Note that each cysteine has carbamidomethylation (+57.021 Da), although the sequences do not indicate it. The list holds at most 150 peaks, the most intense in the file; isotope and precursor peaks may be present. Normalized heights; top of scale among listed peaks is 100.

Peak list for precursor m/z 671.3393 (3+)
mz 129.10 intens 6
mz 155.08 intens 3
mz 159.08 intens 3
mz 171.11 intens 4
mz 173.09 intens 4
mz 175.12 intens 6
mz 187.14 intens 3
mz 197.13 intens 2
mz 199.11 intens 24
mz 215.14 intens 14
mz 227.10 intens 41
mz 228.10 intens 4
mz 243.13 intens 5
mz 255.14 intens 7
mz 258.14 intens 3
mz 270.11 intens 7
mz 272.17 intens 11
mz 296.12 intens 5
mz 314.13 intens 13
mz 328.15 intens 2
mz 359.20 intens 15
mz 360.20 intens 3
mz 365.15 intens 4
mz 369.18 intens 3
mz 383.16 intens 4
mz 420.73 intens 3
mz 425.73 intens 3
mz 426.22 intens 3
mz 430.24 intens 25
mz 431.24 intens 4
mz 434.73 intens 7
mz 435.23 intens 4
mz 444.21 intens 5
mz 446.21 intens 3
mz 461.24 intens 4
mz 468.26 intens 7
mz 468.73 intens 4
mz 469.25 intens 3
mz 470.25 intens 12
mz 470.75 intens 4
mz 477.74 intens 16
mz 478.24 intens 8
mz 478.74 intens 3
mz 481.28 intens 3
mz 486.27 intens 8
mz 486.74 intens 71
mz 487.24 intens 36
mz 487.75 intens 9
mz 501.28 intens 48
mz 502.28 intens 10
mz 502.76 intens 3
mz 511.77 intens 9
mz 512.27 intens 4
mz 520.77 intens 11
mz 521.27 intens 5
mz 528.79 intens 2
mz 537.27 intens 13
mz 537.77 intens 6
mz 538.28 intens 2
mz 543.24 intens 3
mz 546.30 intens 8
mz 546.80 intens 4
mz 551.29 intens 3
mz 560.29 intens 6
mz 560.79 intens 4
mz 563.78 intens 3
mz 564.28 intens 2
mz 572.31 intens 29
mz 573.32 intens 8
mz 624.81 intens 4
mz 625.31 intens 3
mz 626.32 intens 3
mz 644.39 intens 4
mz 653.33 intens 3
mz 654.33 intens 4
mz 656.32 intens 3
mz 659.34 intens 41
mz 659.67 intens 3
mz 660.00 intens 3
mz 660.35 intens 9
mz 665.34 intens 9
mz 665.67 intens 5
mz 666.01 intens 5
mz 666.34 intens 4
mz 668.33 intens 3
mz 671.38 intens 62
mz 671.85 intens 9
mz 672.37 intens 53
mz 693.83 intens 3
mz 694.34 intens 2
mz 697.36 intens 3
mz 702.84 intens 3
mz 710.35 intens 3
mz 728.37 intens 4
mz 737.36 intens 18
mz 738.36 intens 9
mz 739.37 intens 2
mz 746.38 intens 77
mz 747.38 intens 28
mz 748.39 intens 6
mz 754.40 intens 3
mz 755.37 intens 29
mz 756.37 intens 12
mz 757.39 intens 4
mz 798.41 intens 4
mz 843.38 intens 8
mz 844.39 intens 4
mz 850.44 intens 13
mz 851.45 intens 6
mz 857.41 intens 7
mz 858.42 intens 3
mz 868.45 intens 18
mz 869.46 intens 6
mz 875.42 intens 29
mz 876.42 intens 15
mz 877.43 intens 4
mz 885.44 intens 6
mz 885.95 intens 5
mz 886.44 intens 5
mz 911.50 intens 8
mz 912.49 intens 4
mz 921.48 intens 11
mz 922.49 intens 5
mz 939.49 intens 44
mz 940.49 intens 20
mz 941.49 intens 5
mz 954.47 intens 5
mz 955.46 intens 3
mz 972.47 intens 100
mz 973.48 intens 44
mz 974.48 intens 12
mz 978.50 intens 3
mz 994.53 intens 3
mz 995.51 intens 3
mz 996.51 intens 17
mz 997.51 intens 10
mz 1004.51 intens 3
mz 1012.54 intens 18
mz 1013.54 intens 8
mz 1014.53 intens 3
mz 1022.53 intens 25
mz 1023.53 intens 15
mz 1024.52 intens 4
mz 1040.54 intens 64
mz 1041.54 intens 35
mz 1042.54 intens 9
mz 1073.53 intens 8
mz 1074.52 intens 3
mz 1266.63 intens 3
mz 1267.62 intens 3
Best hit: ELSRPGDLATPESSAAASPR 99%
Modifications: none; Elemental formula: C83H138N26O32; Calculated monoisotopic mass: 2010.9970 Da; Precursor error: -0.5 ppm; Cleavages seen: 15 of 19; Measured neutral mass: 2010.996 Da; Order not fixed by the main ion series: E1-L2, S3-R4, P5-D7
Fragment matches: y(10) (972.47), y(8) (746.38), y(10)²⁺ (486.74), b(10) (1040.54), y(5) (501.28), b(9) (939.49), y(10) M+1 (973.48), y(7) (659.34), int PE (227.10), y(10)²⁺ M+1 (487.24), b(10) M+1 (1041.54), y(6) (572.31), y(9) (875.42), b(7) (755.37), y(8) M+1 (747.38), y(4) (430.24), b(10)-H2O (1022.53), int TP (199.11), b(9) M+1 (940.49), b(8) (868.45), b(7)-H2O (737.36), a(10) (1012.54), y(10)-H2O²⁺ (477.74), b(10)-H2O M+1 (1023.53), y(9) M+1 (876.42), y(3) (359.20), a(2) (215.14), y(11)²⁺ (537.27), int PES (314.13), b(8)-H2O (850.44), y(10) M+2 (974.48), b(7) M+1 (756.37), b(9)²⁺ (470.25), y(2) (272.17), b(9)-H2O (921.48), b(10)²⁺ (520.77), y(5) M+1 (502.28), prec-H2O³⁺ (665.34), b(10) M+2 (1042.54), y(7) M+1 (660.35), b(10)-H2O²⁺ (511.77), b(7)-H2O M+1 (738.36), y(10)²⁺ M+2 (487.75), a(10) M+1 (1013.54), y(11) (1073.53), b(4) (486.27), a(9) (911.50), y(10)-H2O²⁺ M+1 (478.24), y(6) M+1 (573.32), int PGD (270.11), b(8)²⁺ (434.73), b(4)-H2O (468.26), y(9)-H2O (857.41), y(2)-NH3 (255.14), y(11)²⁺ M+1 (537.77), y(18)²⁺ (885.44), b(8)-H2O M+1 (851.45), b(11)-H2O²⁺ (560.29), y(8) M+2 (748.39), b(8) M+1 (869.46), y(1) (175.12), int PES-H2O (296.12), b(9) M+2 (941.49), prec-H2O³⁺ M+1 (665.67), b(9)-H2O M+1 (922.49), prec-H2O³⁺ M+2 (666.01), b(10)²⁺ M+1 (521.27), b(2) (243.13), y(10)-H2O (954.47), y(9) M+2 (877.43), b(10)-H2O²⁺ M+1 (512.27), b(9)²⁺ M+1 (470.75), int AT (173.09), b(10)-H2O M+2 (1024.52), y(8)-H2O (728.37), prec-H2O³⁺ M+3 (666.34), b(12)-H2O²⁺ (624.81), int TP-CO (171.11), b(8)²⁺ M+1 (435.23), b(11)-H2O²⁺ M+1 (560.79), y(4) M+1 (431.24), b(9)-H2O²⁺ (461.24), b(12)-H2O²⁺ M+1 (625.31), b(7)-H2O²⁺ (369.18), y(10)-H2O²⁺ M+2 (478.74), y(12)-H2O²⁺ (563.78), int PESSAA (543.24), int PG (155.08), y(9)-H2O M+1 (858.42), b(12) (1266.63), b(8)-H2O²⁺ (425.73), y(3) M+1 (360.20), int SA (159.08), b(13)-H2O²⁺ (668.33), b(8)-NH3²⁺ (426.22), int TPE (328.15), b(7)-H2O M+2 (739.37), y(12)-H2O²⁺ M+1 (564.28)

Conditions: Fragmentation was done with HCD. The sample consists of synthetic peptides.